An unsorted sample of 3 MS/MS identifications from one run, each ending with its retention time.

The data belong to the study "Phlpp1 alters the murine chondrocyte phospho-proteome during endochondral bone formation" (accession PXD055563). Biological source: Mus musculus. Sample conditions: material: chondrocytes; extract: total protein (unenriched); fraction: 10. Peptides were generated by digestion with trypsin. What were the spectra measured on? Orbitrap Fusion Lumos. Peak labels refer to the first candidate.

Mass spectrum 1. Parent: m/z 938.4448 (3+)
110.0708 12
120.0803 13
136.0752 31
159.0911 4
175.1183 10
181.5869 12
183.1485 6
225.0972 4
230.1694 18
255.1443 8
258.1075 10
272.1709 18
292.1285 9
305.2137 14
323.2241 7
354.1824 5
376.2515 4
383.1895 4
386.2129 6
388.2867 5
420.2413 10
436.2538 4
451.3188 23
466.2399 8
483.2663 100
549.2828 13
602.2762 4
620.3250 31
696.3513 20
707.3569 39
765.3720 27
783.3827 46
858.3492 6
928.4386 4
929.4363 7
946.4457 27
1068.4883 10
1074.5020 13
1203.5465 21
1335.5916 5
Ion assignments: {"175.1183": "y1 +R", "272.1709": "y2 +P", "386.2129": "y3 +N", "483.2663": "y4 +P", "620.3250": "y5 +H", "707.3569": "y6 +S", "354.1824": "y6^2", "858.3492": "y7 +C[+47.9847]", "1068.4883": "y9 +PL", "420.2413": "b1 +[+304.2071]-D", "549.2828": "b2 +E", "696.3513": "b3 +F", "783.3827": "b4 +S", "946.4457": "b5 +Y", "1074.5020": "b6 +Q", "1203.5465": "b7 +E", "255.1443": "y2-NH3", "466.2399": "y4-NH3", "765.3720": "b4-H2O", "928.4386": "b5-H2O", "225.0972": "internal SH", "258.1075": "internal QE", "292.1285": "internal YQ", "110.0708": "Imm-H", "120.0803": "Imm-F", "136.0752": "Imm-Y", "305.2137": "cleaved tag"}
Suggested sequence: [+304.2071]-DEFSYQEMIANLPLC[+47.9847]SHPNPR
Confidence: very likely
Not ruled out: none
Eluted at 107.1 min

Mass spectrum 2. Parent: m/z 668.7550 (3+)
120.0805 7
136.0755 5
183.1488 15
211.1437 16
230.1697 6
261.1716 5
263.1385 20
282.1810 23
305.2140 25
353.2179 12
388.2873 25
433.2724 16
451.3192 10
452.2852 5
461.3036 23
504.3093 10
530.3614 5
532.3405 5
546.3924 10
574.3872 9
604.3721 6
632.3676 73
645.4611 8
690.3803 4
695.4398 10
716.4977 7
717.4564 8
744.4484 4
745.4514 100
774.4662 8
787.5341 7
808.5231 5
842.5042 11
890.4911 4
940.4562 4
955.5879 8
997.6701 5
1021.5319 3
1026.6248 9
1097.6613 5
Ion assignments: {"263.1385": "y2 +PF", "695.4398": "y3 +K[+304.2071]", "808.5231": "y4 +I", "433.2724": "b1 +[+304.2071]-Q", "504.3093": "b2 +A", "632.3676": "b3 +Q", "745.4514": "b4 +I", "842.5042": "b5 +P", "955.5879": "b6 +L", "1026.6248": "b7 +A", "1097.6613": "b8 +A", "604.3721": "a3", "717.4564": "a4", "183.1488": "internal IP-CO", "211.1437": "internal IP", "282.1810": "internal PLA", "353.2179": "internal PLAA", "452.2852": "internal QIPL", "530.3614": "internal K[+304.2071]P", "546.3924": "internal IK[+304.2071]", "645.4611": "internal VIK[+304.2071]", "716.4977": "internal AVIK[+304.2071]", "120.0805": "Imm-F", "305.2140": "cleaved tag"}
Suggested sequence: [+304.2071]-QAQIPLAAVIK[+304.2071]PF
Confidence: near certain
Not ruled out: none
Eluted at 118.1 min

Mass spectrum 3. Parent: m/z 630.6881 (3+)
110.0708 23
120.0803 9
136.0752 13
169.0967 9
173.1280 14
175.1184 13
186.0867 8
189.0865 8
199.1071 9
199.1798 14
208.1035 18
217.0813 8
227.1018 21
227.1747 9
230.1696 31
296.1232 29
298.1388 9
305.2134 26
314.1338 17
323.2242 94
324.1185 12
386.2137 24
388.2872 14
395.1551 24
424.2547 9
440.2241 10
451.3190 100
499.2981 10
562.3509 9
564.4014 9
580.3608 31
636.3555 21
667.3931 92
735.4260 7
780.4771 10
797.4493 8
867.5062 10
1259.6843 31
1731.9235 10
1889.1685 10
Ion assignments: {"451.3190": "y1 +K[+304.2071]", "580.3608": "y2 +E", "667.3931": "y3 +S", "780.4771": "y4 +I", "867.5062": "y5 +S", "227.1747": "b2 +LL", "797.4493": "b8", "562.3509": "y2-H2O", "424.2547": "b4-H2O", "199.1798": "a2", "296.1232": "internal PES-H2O", "298.1388": "internal APE", "314.1338": "internal PES", "305.2134": "cleaved tag"}
Suggested sequence: LLQSVGQAPESISEK[+304.2071]
Confidence: near certain
Not ruled out: none
Eluted at 67.0 min